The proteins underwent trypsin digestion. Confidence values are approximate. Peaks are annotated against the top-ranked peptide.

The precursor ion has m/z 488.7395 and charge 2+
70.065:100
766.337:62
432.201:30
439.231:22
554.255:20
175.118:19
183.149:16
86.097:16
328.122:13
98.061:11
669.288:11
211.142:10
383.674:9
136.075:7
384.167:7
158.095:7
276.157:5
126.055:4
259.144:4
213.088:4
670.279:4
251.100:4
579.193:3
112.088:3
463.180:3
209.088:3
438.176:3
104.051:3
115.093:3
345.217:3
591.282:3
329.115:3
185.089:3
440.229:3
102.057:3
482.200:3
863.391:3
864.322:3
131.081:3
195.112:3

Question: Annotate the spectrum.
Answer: 175.118 (y(1)), 439.231 (y(3)), 554.255 (y(4)), 669.288 (y(5)), 766.337 (y(6)), 383.674 (y(6) 2+), 863.391 (y(7)), 432.201 (y(7) 2+), 211.142 (b(2)), 158.095 (y(1)-NH3), 259.144 (y(2)-NH3), 183.149 (a(2)), 185.089 (int PD-CO), 195.112 (int PP), 213.088 (int PD), 70.065 (P immonium), 86.097 (L/I immonium), 112.088 (R-NH3 immonium), 136.075 (Y immonium), 440.229 (y(3) isotope)

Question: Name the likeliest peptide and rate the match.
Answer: LPPDDYTR (prob. 99%)

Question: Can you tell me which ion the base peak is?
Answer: Assignment for m/z 70.065: P immonium, i.e. the immonium ion of proline.

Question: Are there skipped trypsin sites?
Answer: It has none.